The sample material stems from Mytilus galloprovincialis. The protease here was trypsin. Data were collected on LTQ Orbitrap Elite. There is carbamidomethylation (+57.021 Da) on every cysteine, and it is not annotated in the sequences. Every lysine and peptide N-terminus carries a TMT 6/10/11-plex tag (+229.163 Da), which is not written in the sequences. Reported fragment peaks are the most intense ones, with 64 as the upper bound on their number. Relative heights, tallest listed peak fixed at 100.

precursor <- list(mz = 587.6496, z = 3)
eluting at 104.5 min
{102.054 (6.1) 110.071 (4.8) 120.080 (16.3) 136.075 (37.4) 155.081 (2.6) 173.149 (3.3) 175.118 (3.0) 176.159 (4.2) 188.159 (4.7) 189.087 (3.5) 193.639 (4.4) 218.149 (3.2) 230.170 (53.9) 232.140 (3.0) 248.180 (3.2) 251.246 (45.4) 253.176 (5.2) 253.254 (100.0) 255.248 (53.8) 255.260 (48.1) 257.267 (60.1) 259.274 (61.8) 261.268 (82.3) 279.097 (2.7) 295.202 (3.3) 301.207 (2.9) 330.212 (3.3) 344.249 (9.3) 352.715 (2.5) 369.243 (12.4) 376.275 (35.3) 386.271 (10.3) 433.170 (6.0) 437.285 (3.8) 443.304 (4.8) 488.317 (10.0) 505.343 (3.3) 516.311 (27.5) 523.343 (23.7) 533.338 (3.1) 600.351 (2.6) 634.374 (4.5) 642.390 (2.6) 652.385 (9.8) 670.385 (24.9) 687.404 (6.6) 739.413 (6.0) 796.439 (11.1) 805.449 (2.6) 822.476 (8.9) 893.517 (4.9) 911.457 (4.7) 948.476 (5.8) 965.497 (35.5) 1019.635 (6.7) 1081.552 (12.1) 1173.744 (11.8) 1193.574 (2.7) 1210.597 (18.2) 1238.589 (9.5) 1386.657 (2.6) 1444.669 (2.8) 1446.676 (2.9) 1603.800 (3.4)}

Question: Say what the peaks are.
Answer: 102.05 -> immonium E | 120.08 -> immonium F | 136.08 -> immonium Y | 193.64 -> b1++ | 230.17 -> whole tag | 376.28 -> y1 | 386.27 -> b1 | 433.17 -> internal-PGYD | 505.34 -> a2 | 516.31 -> b2-NH3 | 523.34 -> y2 | 533.34 -> b2 | 634.37 -> y3-H2O | 652.39 -> y3 | 670.39 -> b4-NH3 | 739.41 -> y4 | 796.44 -> y5 | 911.46 -> y6 | 948.48 -> b6-NH3 | 965.50 -> b6 | 1210.60 -> y9-H2O | 1238.59 -> b9

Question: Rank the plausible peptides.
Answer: RFPGYDGSEFK
Certainty: confident, 99%

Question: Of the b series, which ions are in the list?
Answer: b1, b2, b6 and b9.

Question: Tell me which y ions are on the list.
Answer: y1, y2, y3, y4, y5 and y6.